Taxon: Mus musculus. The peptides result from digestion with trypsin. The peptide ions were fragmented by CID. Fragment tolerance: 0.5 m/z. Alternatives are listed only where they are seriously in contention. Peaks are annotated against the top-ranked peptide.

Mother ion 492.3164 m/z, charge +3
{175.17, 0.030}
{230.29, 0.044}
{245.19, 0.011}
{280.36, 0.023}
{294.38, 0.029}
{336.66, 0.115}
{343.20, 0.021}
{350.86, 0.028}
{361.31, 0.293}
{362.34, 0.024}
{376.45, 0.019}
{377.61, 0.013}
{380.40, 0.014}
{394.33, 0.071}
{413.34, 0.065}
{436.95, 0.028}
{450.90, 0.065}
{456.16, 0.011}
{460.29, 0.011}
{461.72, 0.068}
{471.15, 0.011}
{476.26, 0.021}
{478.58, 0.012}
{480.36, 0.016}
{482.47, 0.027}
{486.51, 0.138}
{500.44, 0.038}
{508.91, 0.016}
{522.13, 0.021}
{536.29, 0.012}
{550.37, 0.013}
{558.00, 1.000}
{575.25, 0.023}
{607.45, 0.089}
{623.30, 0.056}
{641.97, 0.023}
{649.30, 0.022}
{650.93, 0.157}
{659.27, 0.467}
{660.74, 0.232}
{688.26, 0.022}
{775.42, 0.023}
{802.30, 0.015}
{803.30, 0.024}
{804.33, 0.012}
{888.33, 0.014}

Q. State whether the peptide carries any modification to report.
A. Affirmative: a TMT 6/10/11-plex tag on the N-terminus and a TMT 6/10/11-plex tag on K1.

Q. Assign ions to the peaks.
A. 558.00 is b6++ | 361.31 is y3 | 650.93 is b8++ | 486.51 is p-H2O+++ | 607.45 is b7++ | 394.33 is b3++ | 450.90 is b4++ | 500.44 is b5++ | 175.17 is y1 | 294.38 is b1++ | 350.86 is b2++ | 362.34 is y3 isotope | 641.97 is b8-H2O++ | 575.25 is y5 | 775.42 is y7 | 688.26 is y6 | 476.26 is y4 | 343.20 is y3-H2O

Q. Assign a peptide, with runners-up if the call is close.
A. [+229.1629]-K[+229.1629]LSLVDVSR
Estimated confidence: 0.99
Next best: none

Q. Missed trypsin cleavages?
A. Yes: after K1 (1 in all).

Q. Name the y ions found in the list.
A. y1, y3, y4, y5, y6 and y7.

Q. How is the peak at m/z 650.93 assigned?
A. Identity of m/z 650.93: b8++ - the first 8 residues (KLSLVDVS), charge 2+.